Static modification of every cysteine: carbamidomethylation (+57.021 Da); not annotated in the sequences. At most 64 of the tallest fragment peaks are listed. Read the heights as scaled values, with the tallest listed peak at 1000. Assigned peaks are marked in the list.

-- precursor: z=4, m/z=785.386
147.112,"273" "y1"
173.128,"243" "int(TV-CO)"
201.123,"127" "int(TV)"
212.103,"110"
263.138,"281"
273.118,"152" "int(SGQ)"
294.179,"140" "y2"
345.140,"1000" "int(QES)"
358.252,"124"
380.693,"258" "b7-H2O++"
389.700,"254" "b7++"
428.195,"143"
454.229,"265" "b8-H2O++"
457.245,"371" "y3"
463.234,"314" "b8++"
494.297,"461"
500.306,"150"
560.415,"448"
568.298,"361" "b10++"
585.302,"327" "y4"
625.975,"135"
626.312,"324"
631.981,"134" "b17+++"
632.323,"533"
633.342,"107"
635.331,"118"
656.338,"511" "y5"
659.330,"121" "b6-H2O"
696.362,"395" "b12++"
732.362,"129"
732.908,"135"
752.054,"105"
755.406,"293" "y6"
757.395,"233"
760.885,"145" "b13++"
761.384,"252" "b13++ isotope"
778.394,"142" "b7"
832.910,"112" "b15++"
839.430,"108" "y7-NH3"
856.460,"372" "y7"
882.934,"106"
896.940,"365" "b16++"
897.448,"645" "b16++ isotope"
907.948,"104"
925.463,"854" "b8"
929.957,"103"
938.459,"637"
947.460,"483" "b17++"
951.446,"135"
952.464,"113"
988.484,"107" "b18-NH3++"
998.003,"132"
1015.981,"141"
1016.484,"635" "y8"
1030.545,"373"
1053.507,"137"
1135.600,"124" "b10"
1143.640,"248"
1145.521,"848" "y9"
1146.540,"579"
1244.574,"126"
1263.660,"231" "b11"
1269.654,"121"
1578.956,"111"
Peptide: RPASHQTFPLQQESGQTVECTVAQYFK isolated at M+1
Certainty: 90%
Molecular formula: C137H209N39O44S | Intensity explained: 62% | Bond coverage: 18 of 26 | Source protein: Protein argonaute-2 (AGO2, Q9UKV8) | Position in protein: 287-313 | Organism: Homo sapiens | Observed mass: 3137.515 Da (M+1 peak) | Order taken from the database: R1-T7, P9-L10, S14-G15

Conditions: Organism of origin: Homo sapiens. Recorded for this sample: strain: NB4; material: cells; medium: RPMI-1640; method: label-free nanoLC-MS/MS, Q Exactive, Top10 HCD. Proteins were cut into peptides with trypsin. Fragmentation: HCD.